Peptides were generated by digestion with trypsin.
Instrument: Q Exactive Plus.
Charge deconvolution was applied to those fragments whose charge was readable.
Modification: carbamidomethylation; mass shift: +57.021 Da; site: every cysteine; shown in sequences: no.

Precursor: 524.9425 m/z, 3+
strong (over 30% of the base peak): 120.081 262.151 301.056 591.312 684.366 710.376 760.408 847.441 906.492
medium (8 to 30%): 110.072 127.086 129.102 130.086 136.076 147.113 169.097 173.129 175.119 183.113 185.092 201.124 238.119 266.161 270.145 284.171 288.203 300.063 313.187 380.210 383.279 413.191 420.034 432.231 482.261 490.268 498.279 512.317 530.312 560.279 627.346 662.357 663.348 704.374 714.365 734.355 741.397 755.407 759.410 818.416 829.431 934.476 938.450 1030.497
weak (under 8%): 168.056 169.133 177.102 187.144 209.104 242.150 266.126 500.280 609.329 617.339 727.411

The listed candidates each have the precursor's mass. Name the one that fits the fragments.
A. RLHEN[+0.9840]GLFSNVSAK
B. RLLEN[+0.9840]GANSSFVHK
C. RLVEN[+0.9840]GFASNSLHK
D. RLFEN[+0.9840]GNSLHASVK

B

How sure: near certain
Fragment assignments:
ion	m/z
Imm-H	110.072
Imm-F	120.081
b2-NH3++	127.086
y1-H2O	129.102
y1-NH3	130.086
y1	147.113
y2-H2O	266.161
y2	284.171
b3	383.279
b4	512.317
y4	530.312
b5-H2O	609.329
y5	617.339
b5	627.346
b6	684.366
y6	704.374
a7	727.411
b7	755.407
y7	818.416